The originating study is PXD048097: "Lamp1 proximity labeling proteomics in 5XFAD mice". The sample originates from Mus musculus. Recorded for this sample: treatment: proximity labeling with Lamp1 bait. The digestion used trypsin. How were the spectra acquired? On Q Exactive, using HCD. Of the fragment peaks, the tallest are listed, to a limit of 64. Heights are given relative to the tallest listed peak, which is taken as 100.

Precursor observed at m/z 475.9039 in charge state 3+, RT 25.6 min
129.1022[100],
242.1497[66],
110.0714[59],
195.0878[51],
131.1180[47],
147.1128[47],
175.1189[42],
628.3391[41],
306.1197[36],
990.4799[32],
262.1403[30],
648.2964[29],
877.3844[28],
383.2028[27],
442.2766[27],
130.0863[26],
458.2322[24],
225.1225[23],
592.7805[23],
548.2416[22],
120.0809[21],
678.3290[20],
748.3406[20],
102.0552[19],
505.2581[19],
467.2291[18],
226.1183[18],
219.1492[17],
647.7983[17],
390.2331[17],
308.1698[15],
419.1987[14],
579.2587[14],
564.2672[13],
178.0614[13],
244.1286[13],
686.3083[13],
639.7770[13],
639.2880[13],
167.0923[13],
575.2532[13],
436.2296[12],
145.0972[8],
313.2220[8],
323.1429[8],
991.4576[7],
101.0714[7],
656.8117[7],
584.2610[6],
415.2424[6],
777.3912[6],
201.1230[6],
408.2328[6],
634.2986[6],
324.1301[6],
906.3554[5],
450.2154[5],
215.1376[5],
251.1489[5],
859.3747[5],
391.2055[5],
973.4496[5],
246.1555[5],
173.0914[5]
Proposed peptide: LQGHLENEDKDK
Reliability: 0.99
Elemental formula: C59H96N18O23; Precursor error: +0.2 ppm; Explained intensity: 59%; Backbone bonds with an ion: 11 of 11; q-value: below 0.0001; Protein match: Biotin--protein ligase (Hlcs, Q920N2); Protein's organism: Mus musculus; Precursor neutral mass: 1424.690 Da; Order taken from the database: none
What each peak is: {"101.07": "Q immonium", "102.06": "E immonium", "110.07": "H immonium", "129.10": "y1-H2O", "130.09": "y1-NH3", "147.11": "y1", "167.09": "int. GH-CO", "195.09": "int. GH", "225.12": "b2-NH3", "242.15": "b2", "244.13": "y2-H2O", "251.15": "int. HL", "262.14": "y2", "308.17": "int. GHL", "323.14": "int. QGH", "390.23": "y3", "408.23": "a4", "419.20": "b4-NH3", "436.23": "b4", "505.26": "y4", "564.27": "y9^2", "584.26": "y10-NH3^2", "592.78": "y10^2", "634.30": "y5", "647.80": "y11-H2O^2", "648.30": "y11-NH3^2", "656.81": "y11^2", "748.34": "y6", "859.37": "y7-H2O", "877.38": "y7", "973.45": "y8-NH3", "990.48": "y8"}